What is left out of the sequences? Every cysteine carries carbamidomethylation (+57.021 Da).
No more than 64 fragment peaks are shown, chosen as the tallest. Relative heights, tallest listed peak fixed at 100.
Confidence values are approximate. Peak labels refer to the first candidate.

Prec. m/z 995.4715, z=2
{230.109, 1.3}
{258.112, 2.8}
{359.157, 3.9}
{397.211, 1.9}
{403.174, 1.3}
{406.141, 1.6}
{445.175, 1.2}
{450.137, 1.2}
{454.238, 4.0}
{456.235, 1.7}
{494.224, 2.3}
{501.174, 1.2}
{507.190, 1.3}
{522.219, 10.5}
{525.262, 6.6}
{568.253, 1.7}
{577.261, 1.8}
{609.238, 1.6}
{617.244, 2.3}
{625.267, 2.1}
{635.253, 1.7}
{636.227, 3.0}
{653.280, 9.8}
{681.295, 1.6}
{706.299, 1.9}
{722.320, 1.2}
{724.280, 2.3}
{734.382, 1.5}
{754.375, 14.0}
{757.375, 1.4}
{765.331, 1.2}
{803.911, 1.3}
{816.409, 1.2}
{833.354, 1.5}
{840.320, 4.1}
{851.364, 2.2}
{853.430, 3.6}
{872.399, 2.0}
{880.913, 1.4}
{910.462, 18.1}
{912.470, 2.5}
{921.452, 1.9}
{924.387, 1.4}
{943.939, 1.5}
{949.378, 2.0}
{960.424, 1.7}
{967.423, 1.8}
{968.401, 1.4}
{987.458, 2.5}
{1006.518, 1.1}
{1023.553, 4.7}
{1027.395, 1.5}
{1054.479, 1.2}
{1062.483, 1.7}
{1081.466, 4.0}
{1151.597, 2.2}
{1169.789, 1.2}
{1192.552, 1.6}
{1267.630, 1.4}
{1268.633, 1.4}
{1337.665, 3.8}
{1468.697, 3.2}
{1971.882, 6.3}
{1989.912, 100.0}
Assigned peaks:
230.109	b2
359.157	b3
397.211	y3
454.238	y4
494.224	a4
522.219	b4
525.262	y5
635.253	b5-H2O
636.227	b5-NH3
706.299	b6-H2O
754.375	y7
853.430	y8
872.399	y16-NH3²⁺
880.913	y16²⁺
910.462	y9
949.378	b8-H2O
1006.518	y10-NH3
1023.553	y10
1151.597	y11
1337.665	y13
1468.697	y14
1989.912	precursor
Ranked matches:
1. TQEYMADQLGVTQAGYSK: 99%
Mods: none; Chemical formula: C85H132N22O31S; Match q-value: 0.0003; Order taken from the database: T1-Q2, A6-D7, T12-Q13, Y16-K18

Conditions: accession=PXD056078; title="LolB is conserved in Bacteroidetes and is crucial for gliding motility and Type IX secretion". Source organism: Flavobacterium johnsoniae. Cleaved with trypsin. What were the spectra measured on? timsTOF Pro.